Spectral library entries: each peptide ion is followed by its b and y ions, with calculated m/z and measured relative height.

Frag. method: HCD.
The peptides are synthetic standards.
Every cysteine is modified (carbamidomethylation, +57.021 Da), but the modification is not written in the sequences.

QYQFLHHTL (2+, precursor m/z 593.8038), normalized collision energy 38
mz=370.208, h=100, label=y3
mz=507.267, h=62, label=y4
mz=292.129, h=47, label=b2
mz=233.150, h=29, label=y2
mz=420.188, h=18, label=b3
mz=767.420, h=17, label=y6
mz=620.352, h=14, label=y5
mz=132.102, h=10, label=y1

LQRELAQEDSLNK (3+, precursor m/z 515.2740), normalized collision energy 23
mz=705.341, h=100, label=y6
mz=509.264, h=87, label=y9++
mz=576.299, h=69, label=y5
mz=420.240, h=65, label=b7++
mz=711.415, h=60, label=b6
mz=356.211, h=49, label=b6++
mz=417.204, h=48, label=y7++
mz=833.400, h=44, label=y7
mz=651.836, h=44, label=y11++
mz=484.762, h=40, label=b8++
mz=715.865, h=37, label=y12++
mz=320.692, h=30, label=b5++
mz=640.378, h=28, label=b5
mz=242.150, h=23, label=b2
mz=461.272, h=22, label=y4
mz=839.473, h=18, label=b7
mz=452.722, h=18, label=y8++
mz=527.294, h=17, label=b4
mz=542.275, h=15, label=b9++
mz=147.113, h=15, label=y1
mz=261.156, h=14, label=y2
mz=904.437, h=14, label=y8
mz=585.791, h=10, label=b10++
mz=699.355, h=9, label=b12++
mz=353.174, h=8, label=y6++
mz=398.251, h=5, label=b3
mz=374.240, h=5, label=y3

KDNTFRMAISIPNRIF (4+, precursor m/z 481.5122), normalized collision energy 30
mz=646.367, h=100, label=y5
mz=323.687, h=60, label=y5++
mz=582.795, h=50, label=b10++
mz=549.314, h=23, label=y4
mz=482.737, h=19, label=b8++
mz=539.279, h=18, label=b9++
mz=166.086, h=9, label=y1
mz=964.467, h=3, label=b8
mz=435.271, h=3, label=y3
mz=639.337, h=3, label=b11++
mz=244.129, h=2, label=b2
mz=388.866, h=2, label=b10+++
mz=1164.583, h=2, label=b10
mz=447.219, h=2, label=b7++
mz=548.959, h=2, label=b14+++
mz=1077.551, h=1, label=b9
mz=762.389, h=1, label=b6
mz=381.698, h=1, label=b6++
mz=279.170, h=1, label=y2
mz=358.172, h=1, label=b3
mz=759.451, h=1, label=y6
mz=459.220, h=1, label=b4
mz=380.229, h=1, label=y6++

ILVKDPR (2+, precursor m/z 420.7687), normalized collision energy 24
mz=272.172, h=100, label=y2
mz=569.366, h=43, label=b5
mz=227.175, h=8, label=b2
mz=614.362, h=6, label=y5
mz=454.339, h=3, label=b4
mz=175.119, h=3, label=y1
mz=326.244, h=2, label=b3
mz=515.294, h=2, label=y4
mz=307.685, h=2, label=y5++
mz=364.227, h=2, label=y6++
mz=727.446, h=1, label=y6
mz=387.199, h=1, label=y3
mz=258.150, h=1, label=y4++

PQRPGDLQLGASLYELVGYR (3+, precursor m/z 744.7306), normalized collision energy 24
mz=899.462, h=100, label=y7
mz=446.735, h=59, label=b8++
mz=567.307, h=51, label=b11++
mz=503.277, h=46, label=b9++
mz=736.399, h=46, label=y6
mz=610.823, h=45, label=b12++
mz=1227.637, h=45, label=y11
mz=395.204, h=42, label=y3
mz=1099.578, h=39, label=y9
mz=667.365, h=39, label=b13++
mz=531.788, h=33, label=b10++
mz=494.272, h=28, label=y4
mz=1012.546, h=27, label=y8
mz=607.356, h=26, label=y5
mz=813.418, h=25, label=b15++
mz=892.464, h=22, label=b8
mz=869.960, h=18, label=b16++
mz=748.896, h=17, label=b14++
mz=919.494, h=15, label=b17++
mz=382.220, h=13, label=b3
mz=1170.615, h=13, label=y10
mz=1005.548, h=11, label=b9
mz=1340.721, h=11, label=y12
mz=1133.606, h=10, label=b11
mz=651.321, h=10, label=b6
mz=764.405, h=8, label=b7
mz=734.893, h=7, label=y13++
mz=338.182, h=7, label=y2
mz=226.119, h=6, label=b2
mz=1333.722, h=5, label=b13
mz=1062.569, h=5, label=b10
mz=670.864, h=5, label=y12++
mz=175.119, h=5, label=y1
mz=948.005, h=4, label=b18++
mz=1220.638, h=4, label=b12
mz=450.235, h=4, label=y7++
mz=326.164, h=4, label=b6++
mz=925.986, h=3, label=y17++
mz=1004.037, h=3, label=y18++
mz=550.293, h=3, label=y9++
mz=382.706, h=3, label=b7++
mz=506.777, h=2, label=y8++
mz=614.322, h=2, label=y11++
mz=1068.066, h=1, label=y19++
mz=1029.536, h=1, label=b19++
mz=536.294, h=1, label=b5

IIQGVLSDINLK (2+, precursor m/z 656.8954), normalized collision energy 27
mz=958.557, h=100, label=y9
mz=802.467, h=90, label=y7
mz=1086.615, h=69, label=y10
mz=689.383, h=58, label=y6
mz=543.811, h=53, label=y10++
mz=227.175, h=34, label=b2
mz=355.234, h=28, label=b3
mz=511.324, h=18, label=b5
mz=901.535, h=17, label=y8
mz=602.351, h=16, label=y5
mz=412.255, h=14, label=b4
mz=600.353, h=14, label=y11++
mz=374.240, h=8, label=y3
mz=487.324, h=8, label=y4
mz=624.408, h=7, label=b6
mz=147.113, h=4, label=y1
mz=401.737, h=3, label=y7++
mz=1166.678, h=3, label=b11
mz=260.197, h=2, label=y2
mz=1199.699, h=2, label=y11
mz=826.467, h=1, label=b8
mz=939.551, h=1, label=b9

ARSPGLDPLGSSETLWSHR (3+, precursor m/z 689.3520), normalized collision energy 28
mz=697.363, h=100, label=b7
mz=1159.549, h=53, label=y10
mz=685.347, h=45, label=y12++
mz=585.289, h=38, label=y4
mz=698.373, h=37, label=y5
mz=799.421, h=31, label=y6
mz=397.711, h=24, label=b8++
mz=928.464, h=20, label=y7
mz=399.210, h=20, label=y3
mz=482.764, h=18, label=b10++
mz=1015.496, h=18, label=y8
mz=580.278, h=17, label=y10++
mz=175.119, h=17, label=y1
mz=349.185, h=16, label=b7++
mz=907.500, h=15, label=b9
mz=1102.528, h=14, label=y9
mz=582.336, h=13, label=b6
mz=964.521, h=12, label=b10
mz=551.767, h=12, label=y9++
mz=794.416, h=11, label=b8
mz=684.841, h=11, label=b14++
mz=526.280, h=11, label=b11++
mz=400.214, h=10, label=y6++
mz=454.253, h=8, label=b9++
mz=508.251, h=7, label=y8++
mz=312.178, h=7, label=y2
mz=1369.686, h=6, label=y12
mz=1051.553, h=6, label=b11
mz=876.439, h=5, label=y16++
mz=1267.628, h=5, label=b13
mz=569.796, h=5, label=b12++
mz=315.178, h=4, label=b3
mz=1138.585, h=4, label=b12
mz=919.955, h=4, label=y17++
mz=946.469, h=4, label=b18++
mz=634.318, h=4, label=b13++
mz=349.690, h=4, label=y5++
mz=1272.633, h=4, label=y11
mz=834.423, h=4, label=b16++

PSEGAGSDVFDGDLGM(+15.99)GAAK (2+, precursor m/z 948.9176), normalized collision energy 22
mz=663.349, h=100, label=y7
mz=835.398, h=75, label=y9
mz=1097.493, h=63, label=y11
mz=1062.438, h=53, label=b11
mz=701.274, h=44, label=b8
mz=800.342, h=40, label=b9
mz=1196.562, h=35, label=y12
mz=1455.642, h=34, label=y15
mz=856.875, h=31, label=y18++
mz=442.193, h=30, label=b5
mz=1234.486, h=26, label=b13
mz=550.265, h=22, label=y6
mz=586.247, h=19, label=b7
mz=1311.589, h=18, label=y13
mz=947.411, h=17, label=b10
mz=314.135, h=17, label=b3
mz=218.150, h=16, label=y2
mz=346.208, h=14, label=y4
mz=792.354, h=14, label=y17++
mz=900.391, h=13, label=y19++
mz=147.113, h=12, label=y1
mz=1398.621, h=11, label=y14
mz=1583.701, h=10, label=y17
mz=778.376, h=9, label=y8
mz=371.156, h=9, label=b4
mz=493.244, h=9, label=y5
mz=185.092, h=8, label=b2
mz=728.325, h=7, label=y15++